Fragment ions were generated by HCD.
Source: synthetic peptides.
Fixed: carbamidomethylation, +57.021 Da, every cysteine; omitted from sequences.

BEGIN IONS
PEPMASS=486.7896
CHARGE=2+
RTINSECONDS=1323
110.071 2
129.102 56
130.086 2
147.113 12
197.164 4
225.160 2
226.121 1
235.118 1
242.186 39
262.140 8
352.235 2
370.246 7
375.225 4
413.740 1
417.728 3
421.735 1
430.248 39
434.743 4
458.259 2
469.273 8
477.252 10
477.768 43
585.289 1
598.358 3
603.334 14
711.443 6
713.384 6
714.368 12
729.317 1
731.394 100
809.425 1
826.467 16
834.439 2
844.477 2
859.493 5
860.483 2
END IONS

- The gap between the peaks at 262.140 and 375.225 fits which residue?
  The two peaks differ by 113.085; this matches leucine or isoleucine (L/I), residue mass 113.084.

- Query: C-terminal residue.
  Residue: lysine (K).

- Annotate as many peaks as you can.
  731.394 y6 | 129.102 y1-H2O | 242.186 b2 | 430.248 y7++ | 826.467 b7 | 603.334 y5 | 147.113 y1 | 714.368 y6-NH3 | 262.140 y2 | 370.246 b3 | 713.384 y6-H2O | 711.443 b6 | 859.493 y7 | 375.225 y3 | 598.358 b5 | 130.086 y1-NH3 | 225.160 b2-NH3 | 352.235 b3-H2O | 421.735 y7-NH3++ | 413.740 b7++

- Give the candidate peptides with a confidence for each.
  LKQDLLDK
ID confidence: firm

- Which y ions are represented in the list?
  y1, y2, y3, y5, y6 and y7.

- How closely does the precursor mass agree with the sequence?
  By calculation the m/z is 486.7898, which means an error of -0.5 ppm.